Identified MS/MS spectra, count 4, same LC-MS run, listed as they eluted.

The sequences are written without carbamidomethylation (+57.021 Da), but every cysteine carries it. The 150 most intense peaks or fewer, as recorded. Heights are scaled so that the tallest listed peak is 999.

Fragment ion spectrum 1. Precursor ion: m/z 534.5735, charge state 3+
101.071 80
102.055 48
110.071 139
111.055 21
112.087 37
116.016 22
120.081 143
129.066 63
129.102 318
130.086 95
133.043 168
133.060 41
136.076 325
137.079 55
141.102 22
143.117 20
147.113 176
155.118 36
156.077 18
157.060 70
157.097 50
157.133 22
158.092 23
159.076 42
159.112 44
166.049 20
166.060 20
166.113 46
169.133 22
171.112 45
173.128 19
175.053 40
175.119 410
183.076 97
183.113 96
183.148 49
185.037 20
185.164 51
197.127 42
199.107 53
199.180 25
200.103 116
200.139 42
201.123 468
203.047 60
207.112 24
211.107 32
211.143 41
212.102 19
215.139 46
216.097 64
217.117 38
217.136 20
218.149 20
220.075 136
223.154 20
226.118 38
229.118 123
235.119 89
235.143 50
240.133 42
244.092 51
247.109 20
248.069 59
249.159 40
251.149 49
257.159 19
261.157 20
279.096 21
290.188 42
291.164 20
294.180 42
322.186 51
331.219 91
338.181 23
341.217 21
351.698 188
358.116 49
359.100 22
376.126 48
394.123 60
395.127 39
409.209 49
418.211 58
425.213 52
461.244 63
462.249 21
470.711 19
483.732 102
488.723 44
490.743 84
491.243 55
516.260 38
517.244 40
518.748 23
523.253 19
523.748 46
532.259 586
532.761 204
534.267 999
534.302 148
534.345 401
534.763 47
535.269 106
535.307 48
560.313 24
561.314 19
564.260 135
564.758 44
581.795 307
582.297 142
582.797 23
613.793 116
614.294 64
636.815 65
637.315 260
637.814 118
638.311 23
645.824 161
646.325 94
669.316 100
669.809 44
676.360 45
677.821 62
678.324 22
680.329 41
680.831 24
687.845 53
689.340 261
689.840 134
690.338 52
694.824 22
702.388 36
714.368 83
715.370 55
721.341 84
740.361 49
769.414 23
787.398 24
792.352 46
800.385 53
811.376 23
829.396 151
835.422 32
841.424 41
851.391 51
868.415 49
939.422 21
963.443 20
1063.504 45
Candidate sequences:
* CSQVM[Oxidation]YDELERR (prob. 99%)
Matched peaks: 532.259 y8-CH4SO++, 175.119 y1, 136.076 immonium Y, 581.795 y9-CH4SO++, 689.340 y11-CH4SO++, 532.761 y8-CH4SO++ M+1, 351.698 y5++, 133.043 a1, 645.824 y10-CH4SO++, 582.297 y9-CH4SO++ M+1, 220.075 a2, 564.260 y8++, 689.840 y11-CH4SO++ M+1, 613.793 y9++, 669.316 y10-NH3++, 646.325 y10-CH4SO++ M+1, 331.219 y2, 721.341 y11++, 490.743 y7++, 101.071 immonium Q, 614.294 y9++ M+1, 677.821 y10++, 248.069 b2, 491.243 y7++ M+1, 137.079 immonium Y M+1, 800.385 y6-NH3, 690.338 y11-CH4SO++ M+2, 409.209 y6++, 358.116 b3-H2O, 376.126 b3, 102.055 immonium E, 166.113 y2++, 564.758 y8++ M+1, 112.087 immonium R-NH3, 702.388 y5, 158.092 y1-NH3, 582.797 y9-CH4SO++ M+2, 359.100 b3-NH3, 678.324 y10++ M+1, 963.443 y7-NH3

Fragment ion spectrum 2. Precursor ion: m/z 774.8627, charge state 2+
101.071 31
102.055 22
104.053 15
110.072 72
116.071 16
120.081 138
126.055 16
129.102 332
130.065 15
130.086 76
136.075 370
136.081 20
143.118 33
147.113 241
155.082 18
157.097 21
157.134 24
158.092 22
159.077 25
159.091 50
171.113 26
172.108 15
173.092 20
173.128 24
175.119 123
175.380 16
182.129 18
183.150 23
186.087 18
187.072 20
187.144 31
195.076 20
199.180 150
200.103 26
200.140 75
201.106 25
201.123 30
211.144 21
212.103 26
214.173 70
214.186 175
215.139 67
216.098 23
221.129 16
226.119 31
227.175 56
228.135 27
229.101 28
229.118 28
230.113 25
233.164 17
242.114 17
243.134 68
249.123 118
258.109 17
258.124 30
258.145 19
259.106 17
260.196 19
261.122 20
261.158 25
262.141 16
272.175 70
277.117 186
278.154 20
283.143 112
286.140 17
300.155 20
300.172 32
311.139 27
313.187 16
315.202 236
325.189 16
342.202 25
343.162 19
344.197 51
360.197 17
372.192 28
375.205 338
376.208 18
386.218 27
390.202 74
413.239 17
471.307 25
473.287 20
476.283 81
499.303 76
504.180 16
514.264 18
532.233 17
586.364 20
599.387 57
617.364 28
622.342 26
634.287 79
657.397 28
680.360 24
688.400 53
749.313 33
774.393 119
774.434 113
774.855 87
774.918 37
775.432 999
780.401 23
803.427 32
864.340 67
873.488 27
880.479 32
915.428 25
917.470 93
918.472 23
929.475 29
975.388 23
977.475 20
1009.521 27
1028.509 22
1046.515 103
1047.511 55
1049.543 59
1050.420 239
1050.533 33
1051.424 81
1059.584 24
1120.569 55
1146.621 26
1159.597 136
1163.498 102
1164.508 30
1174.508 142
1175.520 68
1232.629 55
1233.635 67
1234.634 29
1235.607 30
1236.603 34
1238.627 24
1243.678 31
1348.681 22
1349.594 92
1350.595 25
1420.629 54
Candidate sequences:
* KAWIWDDSGDPMK (prob. 99%)
Matched peaks: 375.205 y3, 129.102 y1-H2O, 147.113 y1, 1050.420 y9, 1174.508 b10, 1163.498 y10, 1349.594 y11, 1051.424 y9 M+1, 634.287 y6, 499.303 b4, 130.086 y1-NH3, 200.140 b2, 1175.520 b10 M+1, 864.340 y8, 1420.629 y12, 159.091 immonium W, 749.313 y7, 1164.508 y10 M+1, 386.218 b3, 471.307 a4, 1350.595 y11 M+1, 915.428 b7, 278.154 y2, 182.129 b2-H2O, 376.208 y3 M+1, 104.053 immonium M

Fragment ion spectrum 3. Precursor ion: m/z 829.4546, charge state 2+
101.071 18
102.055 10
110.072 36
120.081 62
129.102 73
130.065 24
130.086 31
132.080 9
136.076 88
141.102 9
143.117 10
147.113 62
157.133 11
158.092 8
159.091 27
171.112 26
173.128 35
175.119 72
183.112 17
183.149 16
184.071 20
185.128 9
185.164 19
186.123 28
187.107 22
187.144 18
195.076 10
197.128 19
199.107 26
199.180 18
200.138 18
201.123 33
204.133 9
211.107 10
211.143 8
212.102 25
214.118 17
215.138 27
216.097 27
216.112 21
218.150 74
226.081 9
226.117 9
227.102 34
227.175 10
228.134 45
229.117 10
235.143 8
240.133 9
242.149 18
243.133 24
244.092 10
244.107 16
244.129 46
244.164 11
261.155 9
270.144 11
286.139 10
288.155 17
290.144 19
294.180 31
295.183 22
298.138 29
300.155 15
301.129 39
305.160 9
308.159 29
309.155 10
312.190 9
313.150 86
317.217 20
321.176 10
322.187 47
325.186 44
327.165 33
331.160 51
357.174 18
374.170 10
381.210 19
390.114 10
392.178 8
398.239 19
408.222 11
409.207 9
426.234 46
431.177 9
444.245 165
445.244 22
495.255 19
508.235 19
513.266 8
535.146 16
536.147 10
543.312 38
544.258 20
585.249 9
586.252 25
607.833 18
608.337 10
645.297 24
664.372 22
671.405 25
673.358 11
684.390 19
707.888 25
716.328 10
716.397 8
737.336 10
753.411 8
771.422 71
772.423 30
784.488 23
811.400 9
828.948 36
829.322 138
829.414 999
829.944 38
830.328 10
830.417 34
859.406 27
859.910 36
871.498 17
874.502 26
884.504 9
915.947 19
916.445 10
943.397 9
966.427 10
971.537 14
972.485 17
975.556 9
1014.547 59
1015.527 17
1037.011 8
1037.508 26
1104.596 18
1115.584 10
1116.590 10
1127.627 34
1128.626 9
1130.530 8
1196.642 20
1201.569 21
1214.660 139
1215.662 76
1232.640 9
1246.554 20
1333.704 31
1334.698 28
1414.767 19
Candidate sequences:
* SGVSISIDDIKVPEAK (prob. 99%)
Matched peaks: 444.245 b5, 1214.660 b12, 313.150 b4-H2O, 1215.662 b12 M+1, 218.150 y2, 129.102 y1-H2O, 147.113 y1, 1014.547 y9, 331.160 b4, 426.234 b5-H2O, 244.129 b3, 543.312 y5, 1127.627 y10, 201.123 y2-NH3, 130.086 y1-NH3, 298.138 internal-PEA, 671.405 y6, 707.888 y13++, 784.488 y7, 664.372 y12++, 445.244 b5 M+1, 1196.642 b12-H2O, 1414.767 y13, 200.138 y2-H2O, 607.833 b12++, 288.155 internal-SIS, 270.144 internal-SIS-H2O, 1116.590 b11 M+1, 1115.584 b11, 608.337 b12++ M+1, 102.055 immonium E, 1128.626 y10 M+1, 226.117 b3-H2O, 431.177 internal-SIDD, 513.266 b6-H2O

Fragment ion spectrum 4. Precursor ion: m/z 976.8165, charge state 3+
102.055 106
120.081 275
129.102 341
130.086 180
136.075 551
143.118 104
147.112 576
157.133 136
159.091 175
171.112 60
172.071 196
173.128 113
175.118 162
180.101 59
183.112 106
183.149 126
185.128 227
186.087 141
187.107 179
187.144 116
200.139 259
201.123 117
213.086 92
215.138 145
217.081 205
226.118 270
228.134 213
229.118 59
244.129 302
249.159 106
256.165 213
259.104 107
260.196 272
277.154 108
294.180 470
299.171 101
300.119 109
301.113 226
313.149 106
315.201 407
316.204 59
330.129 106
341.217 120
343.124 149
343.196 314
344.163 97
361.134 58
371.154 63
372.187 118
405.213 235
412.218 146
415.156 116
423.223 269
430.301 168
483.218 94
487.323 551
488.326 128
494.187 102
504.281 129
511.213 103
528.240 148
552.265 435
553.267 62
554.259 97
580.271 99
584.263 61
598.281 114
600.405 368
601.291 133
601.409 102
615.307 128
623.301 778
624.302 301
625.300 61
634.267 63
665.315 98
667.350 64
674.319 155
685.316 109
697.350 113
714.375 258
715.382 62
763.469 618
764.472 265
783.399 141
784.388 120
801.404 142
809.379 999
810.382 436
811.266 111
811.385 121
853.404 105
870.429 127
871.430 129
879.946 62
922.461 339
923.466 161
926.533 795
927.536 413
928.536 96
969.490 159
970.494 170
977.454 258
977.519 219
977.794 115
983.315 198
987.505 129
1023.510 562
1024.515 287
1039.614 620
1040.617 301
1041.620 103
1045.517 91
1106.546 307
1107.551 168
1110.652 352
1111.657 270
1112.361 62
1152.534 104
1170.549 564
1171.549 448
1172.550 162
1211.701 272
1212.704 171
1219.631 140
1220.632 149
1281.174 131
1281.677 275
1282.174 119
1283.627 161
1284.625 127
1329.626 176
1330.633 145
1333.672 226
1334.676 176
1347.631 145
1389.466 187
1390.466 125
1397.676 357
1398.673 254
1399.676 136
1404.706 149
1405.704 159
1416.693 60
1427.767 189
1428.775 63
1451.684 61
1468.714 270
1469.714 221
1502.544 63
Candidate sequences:
* VSGVSGNLSSVGSDTLANLM[Oxidation]TLWAEEFK (prob. 99%)
Matched peaks: 809.379 y6, 623.301 y5, 147.112 y1, 1170.549 y9, 1023.510 y8, 294.180 y2, 1171.549 y9 M+1, 810.382 y6 M+1, 552.265 y4, 315.201 a4, 1397.676 y11, 129.102 y1-H2O, 922.461 y7, 343.196 b4, 1106.546 y9-CH4SO, 244.129 b3, 624.302 y5 M+1, 1024.515 y8 M+1, 120.081 immonium F, 226.118 b3-H2O, 1468.714 y12, 423.223 y3, 200.139 internal-NL-CO, 714.375 b8, 1398.673 y11 M+1, 405.213 y3-H2O, 185.128 internal-LA, 1333.672 y11-CH4SO, 1469.714 y12 M+1, 228.134 internal-NL, 217.081 internal-DT, 172.071 internal-GN, 130.086 y1-NH3, 187.107 b2, 1329.626 b15-H2O, 1334.676 y11-CH4SO M+1, 159.091 immonium W, 970.494 b11-H2O M+1, 1107.551 y9-CH4SO M+1, 1172.550 y9 M+2, 1283.627 y10, 923.466 y7 M+1, 1405.704 y12-CH4SO M+1, 969.490 b11-H2O, 1220.632 y10-CH4SO M+1, 1404.706 y12-CH4SO, 412.218 b5-H2O, 1347.631 b15, 215.138 internal-TL, 1330.633 b15-H2O M+1, 801.404 b9, 186.087 internal-AN, 783.399 b9-H2O, 1219.631 y10-CH4SO, 157.133 internal-LA-CO, 1399.676 y11 M+2, 601.291 b7, 871.430 b10-H2O M+1, 987.505 b11, 870.429 b10-H2O, 1284.625 y10 M+1, 811.385 y6 M+2, 784.388 b9-NH3, 372.187 internal-SGNL, 201.123 internal-LS, 187.144 internal-TL-CO, 173.128 internal-LS-CO, 697.350 b8-NH3, 277.154 y2-NH3, 259.104 internal-SGN, 183.112 internal-LS-H2O, 102.055 immonium E, 330.129 internal-AEE, 1152.534 y9-H2O, 299.171 internal-LAN, 553.267 y4 M+1, 715.382 b8 M+1, 584.263 b7-NH3, 625.300 y5 M+2, 1451.684 y12-NH3, 316.204 a4 M+1, 361.134 internal-GSDT

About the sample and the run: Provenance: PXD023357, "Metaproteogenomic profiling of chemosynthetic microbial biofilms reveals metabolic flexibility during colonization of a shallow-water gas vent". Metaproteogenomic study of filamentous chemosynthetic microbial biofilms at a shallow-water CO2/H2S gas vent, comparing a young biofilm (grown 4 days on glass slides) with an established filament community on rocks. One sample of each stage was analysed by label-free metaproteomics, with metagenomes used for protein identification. Digestion: trypsin.